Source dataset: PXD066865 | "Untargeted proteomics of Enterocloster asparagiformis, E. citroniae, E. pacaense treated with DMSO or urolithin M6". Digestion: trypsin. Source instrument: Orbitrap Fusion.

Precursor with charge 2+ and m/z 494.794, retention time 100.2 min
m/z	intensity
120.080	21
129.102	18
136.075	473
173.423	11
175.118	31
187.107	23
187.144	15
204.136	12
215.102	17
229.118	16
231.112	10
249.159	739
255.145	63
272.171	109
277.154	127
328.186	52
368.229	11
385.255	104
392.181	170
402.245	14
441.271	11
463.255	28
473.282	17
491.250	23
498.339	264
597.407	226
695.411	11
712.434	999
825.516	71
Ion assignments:
* 136.075 = imm. Y
* 175.118 = y1
* 187.107 = internal-DV-CO
* 215.102 = internal-DV
* 229.118 = internal-ID
* 249.159 = a2
* 255.145 = y2-NH3
* 272.171 = y2
* 277.154 = b2
* 328.186 = internal-IDV
* 368.229 = y3-NH3
* 385.255 = y3
* 392.181 = b3
* 441.271 = internal-IDVL
* 463.255 = a4
* 491.250 = b4
* 498.339 = y4
* 597.407 = y5
* 695.411 = y6-NH3
* 712.434 = y6
* 825.516 = y7
Shortlist: {"YIDVLIPR": "99%"}
Mods: none
Molecular formula: C47H77N11O12
Monoisotopic mass: 987.5753 Da
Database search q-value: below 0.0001
Order not fixed by the main ion series: none